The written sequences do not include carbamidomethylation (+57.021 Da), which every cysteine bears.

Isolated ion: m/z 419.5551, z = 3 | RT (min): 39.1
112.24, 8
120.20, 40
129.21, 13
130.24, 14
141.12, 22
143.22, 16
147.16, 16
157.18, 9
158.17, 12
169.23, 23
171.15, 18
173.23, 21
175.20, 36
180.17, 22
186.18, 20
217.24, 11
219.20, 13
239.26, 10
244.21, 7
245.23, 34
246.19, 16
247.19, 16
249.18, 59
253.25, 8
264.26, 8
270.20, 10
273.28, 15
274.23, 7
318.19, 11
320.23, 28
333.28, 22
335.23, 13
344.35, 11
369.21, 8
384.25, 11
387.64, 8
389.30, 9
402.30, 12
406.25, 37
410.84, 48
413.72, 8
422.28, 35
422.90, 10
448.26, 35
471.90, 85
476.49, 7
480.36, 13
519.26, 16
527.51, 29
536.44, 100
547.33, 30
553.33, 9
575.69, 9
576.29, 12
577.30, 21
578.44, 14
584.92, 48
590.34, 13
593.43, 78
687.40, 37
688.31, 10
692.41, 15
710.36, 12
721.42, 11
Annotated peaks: 175.20 y1, 335.23 y2, 406.25 y3, 519.26 y4, 590.34 y5, 687.40 y6, 344.35 y6²⁺, 422.28 y7²⁺, 471.90 y8²⁺, 536.44 y9²⁺, 593.43 y10²⁺, 186.18 b2, 157.18 y1-H2O, 318.19 y2-NH3, 688.31 y6 isotope
Top candidate: ANEVRPALACR (prob. 99%)
PTMs: only the fixed ones
Formula: C51H89N19O16S
Calculated mass: 1255.6455 Da
Precursor error: -1.6 ppm
Bonds covered: 10 of 10
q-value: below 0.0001
Residues the ladder does not order: none

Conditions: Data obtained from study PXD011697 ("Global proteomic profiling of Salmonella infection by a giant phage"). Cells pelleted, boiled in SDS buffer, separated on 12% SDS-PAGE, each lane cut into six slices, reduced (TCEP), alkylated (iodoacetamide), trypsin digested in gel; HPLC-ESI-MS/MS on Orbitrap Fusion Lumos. Sample details: organism: Salmonella enterica serovar Typhimurium; material: cells; medium: M9CA medium with glucose. Proteolysis was carried out with trypsin. Instrument | Orbitrap Fusion Lumos. Low-resolution MS/MS; allow 0.5 m/z on fragment masses.